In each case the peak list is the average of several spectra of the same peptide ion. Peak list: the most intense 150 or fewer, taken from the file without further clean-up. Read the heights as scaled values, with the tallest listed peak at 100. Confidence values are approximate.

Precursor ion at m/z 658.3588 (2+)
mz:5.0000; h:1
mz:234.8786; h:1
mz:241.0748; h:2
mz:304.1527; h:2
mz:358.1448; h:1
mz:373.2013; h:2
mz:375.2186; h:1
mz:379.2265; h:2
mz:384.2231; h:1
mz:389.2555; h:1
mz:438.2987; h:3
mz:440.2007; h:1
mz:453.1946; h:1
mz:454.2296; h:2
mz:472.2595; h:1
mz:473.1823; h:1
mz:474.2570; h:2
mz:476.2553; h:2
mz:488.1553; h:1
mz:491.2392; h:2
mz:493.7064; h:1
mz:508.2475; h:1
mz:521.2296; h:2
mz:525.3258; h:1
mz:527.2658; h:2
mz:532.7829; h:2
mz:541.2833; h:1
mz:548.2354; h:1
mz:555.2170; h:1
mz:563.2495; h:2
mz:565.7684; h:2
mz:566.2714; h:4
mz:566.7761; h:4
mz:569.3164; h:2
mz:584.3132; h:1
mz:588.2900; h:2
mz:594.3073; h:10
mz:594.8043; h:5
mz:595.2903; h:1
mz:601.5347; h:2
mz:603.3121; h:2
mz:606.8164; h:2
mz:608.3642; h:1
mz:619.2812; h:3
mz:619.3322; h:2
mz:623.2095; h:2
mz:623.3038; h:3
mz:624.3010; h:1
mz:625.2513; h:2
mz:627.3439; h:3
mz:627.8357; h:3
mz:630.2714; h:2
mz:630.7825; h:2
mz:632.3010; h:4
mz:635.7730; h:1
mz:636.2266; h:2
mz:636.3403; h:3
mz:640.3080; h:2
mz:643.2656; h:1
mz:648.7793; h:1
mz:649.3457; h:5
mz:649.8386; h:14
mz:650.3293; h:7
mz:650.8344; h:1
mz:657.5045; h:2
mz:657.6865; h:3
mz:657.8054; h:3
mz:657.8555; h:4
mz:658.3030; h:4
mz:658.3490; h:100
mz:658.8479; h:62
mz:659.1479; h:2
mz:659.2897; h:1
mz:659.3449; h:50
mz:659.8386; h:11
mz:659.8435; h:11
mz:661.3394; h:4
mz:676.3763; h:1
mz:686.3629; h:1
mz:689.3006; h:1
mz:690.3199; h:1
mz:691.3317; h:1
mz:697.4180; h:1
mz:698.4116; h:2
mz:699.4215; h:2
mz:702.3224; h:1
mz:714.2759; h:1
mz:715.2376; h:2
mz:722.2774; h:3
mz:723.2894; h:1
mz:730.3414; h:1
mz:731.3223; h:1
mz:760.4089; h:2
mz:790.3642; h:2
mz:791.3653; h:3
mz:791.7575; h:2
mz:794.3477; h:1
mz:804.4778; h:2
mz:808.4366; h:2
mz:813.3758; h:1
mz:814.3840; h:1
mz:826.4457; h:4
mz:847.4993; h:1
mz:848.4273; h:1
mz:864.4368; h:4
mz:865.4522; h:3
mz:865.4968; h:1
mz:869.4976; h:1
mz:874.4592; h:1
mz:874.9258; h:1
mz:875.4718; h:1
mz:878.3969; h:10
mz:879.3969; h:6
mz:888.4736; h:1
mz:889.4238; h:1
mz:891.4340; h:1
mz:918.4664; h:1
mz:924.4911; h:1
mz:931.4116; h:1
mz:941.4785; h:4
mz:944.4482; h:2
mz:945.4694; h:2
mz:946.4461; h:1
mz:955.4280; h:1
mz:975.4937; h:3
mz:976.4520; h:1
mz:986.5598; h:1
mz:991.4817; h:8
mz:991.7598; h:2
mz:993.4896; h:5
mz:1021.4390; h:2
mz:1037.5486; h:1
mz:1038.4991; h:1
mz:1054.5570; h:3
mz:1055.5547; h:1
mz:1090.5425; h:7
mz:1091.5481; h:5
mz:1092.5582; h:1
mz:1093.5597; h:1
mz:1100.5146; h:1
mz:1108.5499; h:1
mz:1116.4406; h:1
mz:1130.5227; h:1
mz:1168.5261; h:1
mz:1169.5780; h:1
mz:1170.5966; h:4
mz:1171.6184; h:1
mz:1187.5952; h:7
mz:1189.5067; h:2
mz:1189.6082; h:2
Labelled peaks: 375.2186 (y3), 619.2812 (y5), 690.3199 (y6), 791.3653 (y7), 878.3969 (y8), 991.4817 (y9), 1090.5425 (y10), 1187.5952 (y11), 594.3073 (y11++), 438.2987 (b4), 525.3258 (b5), 697.4180 (b7), 826.4457 (b8), 941.4785 (b9), 1054.5570 (b10), 1169.5780 (b11), 608.3642 (b6-H2O), 808.4366 (b8-H2O), 1037.5486 (b10-NH3), 649.3457 (precursor-H2O++), 649.8386 (precursor-NH3++), 658.3490 (precursor++), 373.2013 (int LSTA), 473.1823 (int EDLD), 569.3164 (int PVLSTA), 594.8043 (y11++ isotope), 650.3293 (precursor-NH3++ isotope), 650.8344 (precursor-NH3++ 2nd isotope), 658.8479 (precursor++ isotope), 659.3449 (precursor++ 2nd isotope), 659.8386 (precursor++ 3rd isotope), 659.8435 (precursor++ 3rd isotope), 879.3969 (y8 isotope), 1055.5547 (b10 isotope), 1091.5481 (y10 isotope), 1092.5582 (y10 2nd isotope), 1093.5597 (y10 3rd isotope)
Putative peptide: KPVLSTAEDLDK (prob. 99%)
PTMs: none
Formula: C57H98N14O21
Calculated monoisotopic mass: 1314.7031 Da
Residues whose order the peaks leave open: none

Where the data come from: The sample was taken from Zea mays. For these spectra the fragmentation method was CID.